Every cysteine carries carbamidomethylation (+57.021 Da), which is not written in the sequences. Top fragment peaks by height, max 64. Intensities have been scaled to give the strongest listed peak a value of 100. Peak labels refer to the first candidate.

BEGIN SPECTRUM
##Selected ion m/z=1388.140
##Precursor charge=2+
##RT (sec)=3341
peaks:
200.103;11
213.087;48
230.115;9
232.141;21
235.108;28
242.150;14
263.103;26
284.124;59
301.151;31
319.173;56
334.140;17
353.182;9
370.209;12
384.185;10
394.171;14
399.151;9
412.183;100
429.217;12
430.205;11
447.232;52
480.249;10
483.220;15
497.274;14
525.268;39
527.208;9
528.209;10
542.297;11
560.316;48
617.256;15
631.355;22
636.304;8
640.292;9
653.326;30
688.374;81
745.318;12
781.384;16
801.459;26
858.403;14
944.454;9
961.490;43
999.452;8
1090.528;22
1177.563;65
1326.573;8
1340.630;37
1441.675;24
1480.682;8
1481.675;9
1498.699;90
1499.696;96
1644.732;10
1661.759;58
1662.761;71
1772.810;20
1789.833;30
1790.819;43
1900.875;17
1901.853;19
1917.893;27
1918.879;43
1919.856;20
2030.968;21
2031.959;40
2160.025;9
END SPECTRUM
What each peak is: int PDAQ = 412.183, y14 isotope = 1499.696, y14 = 1498.699, y7 = 688.374, y15 isotope = 1662.761, y11 = 1177.563, int APD = 284.124, y15 = 1661.759, y3 = 319.173, y4 = 447.232, int PD = 213.087, y5 = 560.316, y9 = 961.490, y18 isotope = 2031.959, int PDAQL = 525.268, y12 = 1340.630, int PDAQLQ = 653.326, y16 = 1789.833, a2 = 235.108, y17 = 1917.893, b2 = 263.103, y8 = 801.459, y13 = 1441.675, y10 = 1090.528, y6 = 631.355, y18 = 2030.968, y2 = 232.141, y16-17 = 1772.810, b3 = 334.140, b6 = 617.256, int QL = 242.150, b8 = 858.403, y4-18 = 429.217, b7 = 745.318, int QLQ = 370.209, y4-17 = 430.205, int AQ = 200.103, y15-17 = 1644.732, b5-18 = 528.209, y9-17 = 944.454, y14-17 = 1481.675, y14-18 = 1480.682
Likeliest peptide: DFAPDAQLQQYGTYSECLGALQSGR
Confidence: 99%
Mods: only the fixed ones; Chemical formula: C119H179N33O42S; Monoisotopic mass: 2774.2606 Da; Bonds covered: 20 of 24; Measured neutral mass: 2774.265 Da; Residues whose order the peaks leave open: D1-F2, P4-A6, G24-R25

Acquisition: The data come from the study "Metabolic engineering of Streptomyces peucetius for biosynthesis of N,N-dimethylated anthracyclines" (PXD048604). Species sampled: Streptomyces peucetius subsp. caesius. Proteolysis was carried out with trypsin. MS/MS on Q Exactive HF, fragmentation by HCD.